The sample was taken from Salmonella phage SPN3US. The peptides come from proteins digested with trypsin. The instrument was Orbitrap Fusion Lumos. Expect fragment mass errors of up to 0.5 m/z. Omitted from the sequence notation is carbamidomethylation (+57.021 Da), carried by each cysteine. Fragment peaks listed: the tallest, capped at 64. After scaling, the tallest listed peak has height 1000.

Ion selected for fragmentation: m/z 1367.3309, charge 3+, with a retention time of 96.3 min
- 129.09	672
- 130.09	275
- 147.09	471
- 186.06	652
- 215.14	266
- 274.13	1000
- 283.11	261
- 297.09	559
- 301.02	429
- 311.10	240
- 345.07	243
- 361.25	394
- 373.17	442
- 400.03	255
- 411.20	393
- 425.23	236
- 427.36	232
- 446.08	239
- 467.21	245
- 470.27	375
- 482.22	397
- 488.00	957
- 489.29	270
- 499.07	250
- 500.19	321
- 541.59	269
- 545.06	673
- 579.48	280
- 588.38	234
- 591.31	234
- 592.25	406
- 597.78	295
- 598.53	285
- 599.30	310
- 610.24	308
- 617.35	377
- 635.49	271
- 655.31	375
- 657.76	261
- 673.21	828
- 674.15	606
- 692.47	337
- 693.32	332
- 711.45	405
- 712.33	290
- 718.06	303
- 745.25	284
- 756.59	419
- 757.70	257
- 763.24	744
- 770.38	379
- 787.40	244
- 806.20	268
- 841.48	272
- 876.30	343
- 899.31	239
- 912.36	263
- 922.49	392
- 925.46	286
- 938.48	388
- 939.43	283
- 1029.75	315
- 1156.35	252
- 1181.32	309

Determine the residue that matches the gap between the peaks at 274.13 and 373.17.
It works out to 99.04, which fits valine (V) (residue mass 99.07).

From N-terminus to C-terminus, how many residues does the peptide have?
It contains 39 residues.

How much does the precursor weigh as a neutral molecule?
Computed: 4098.971 Da. Method: (m/z − 1.00728) × 3.

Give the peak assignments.
y1 at 147.09, y3 at 361.25, y5 at 591.31, y8 at 922.49, y12²⁺ at 718.06, y21³⁺ at 787.40, b3 at 274.13, b4 at 373.17, b7 at 673.21, b8 at 770.38, b9 at 841.48, b10 at 912.36, b13²⁺ at 579.48, b15²⁺ at 692.47, b16²⁺ at 756.59, b17²⁺ at 806.20, y1-H2O at 129.09, b7-H2O at 655.31

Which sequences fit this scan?
  TGDVDGKPAAGGMLLQVMPAQNAQAEDFDHLAM[+15.9949]LTETIK	fairly confident, 95%

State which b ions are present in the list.
b3, b4, b7, b8, b9, b10, b13, b15, b16 and b17.

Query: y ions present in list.
y1, y3, y5, y8, y12 and y21.

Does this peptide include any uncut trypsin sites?
No missed sites.

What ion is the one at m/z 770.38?
The annotation at m/z 770.38 is b8, which stands for the first 8 residues (TGDVDGKP), charge 1+.